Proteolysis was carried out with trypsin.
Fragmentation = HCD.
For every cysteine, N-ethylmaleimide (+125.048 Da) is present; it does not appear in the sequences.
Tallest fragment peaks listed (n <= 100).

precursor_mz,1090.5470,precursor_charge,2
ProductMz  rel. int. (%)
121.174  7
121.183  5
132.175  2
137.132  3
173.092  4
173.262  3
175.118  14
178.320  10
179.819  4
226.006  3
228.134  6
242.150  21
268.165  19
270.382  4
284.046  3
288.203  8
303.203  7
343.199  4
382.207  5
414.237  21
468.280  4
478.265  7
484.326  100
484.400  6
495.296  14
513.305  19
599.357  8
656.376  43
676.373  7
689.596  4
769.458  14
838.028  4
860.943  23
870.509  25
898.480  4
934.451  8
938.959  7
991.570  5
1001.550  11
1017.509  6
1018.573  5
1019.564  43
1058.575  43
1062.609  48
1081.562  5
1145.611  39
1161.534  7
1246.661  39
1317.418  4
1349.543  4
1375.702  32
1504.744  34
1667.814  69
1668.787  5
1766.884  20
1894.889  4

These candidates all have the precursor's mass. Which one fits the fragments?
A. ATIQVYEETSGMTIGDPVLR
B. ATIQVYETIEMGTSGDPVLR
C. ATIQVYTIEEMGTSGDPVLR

A, sequence ATIQVYEETSGMTIGDPVLR.

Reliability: secure
Labelled peaks:
y4 484.326
y15 1667.814
y6 656.376
y10 1058.575
y11 1145.611
y12 1246.661
y14 1504.744
y13 1375.702
y8 870.509
IQ internal 242.150
b4 414.237
y16 1766.884
b5 513.305
b3-H2O 268.165
y7 769.458
b5-H2O 495.296
y1 175.118
y9 1001.550
y5 599.357
b8 934.451
y2 288.203
b11-H2O 1161.534
y17-H2O^2+ 938.959
b6 676.373
b9-H2O 1017.509
QV internal 228.134
precursor-H2O^2+ 1081.562
y17 1894.889
TIQ internal 343.199
b2 173.092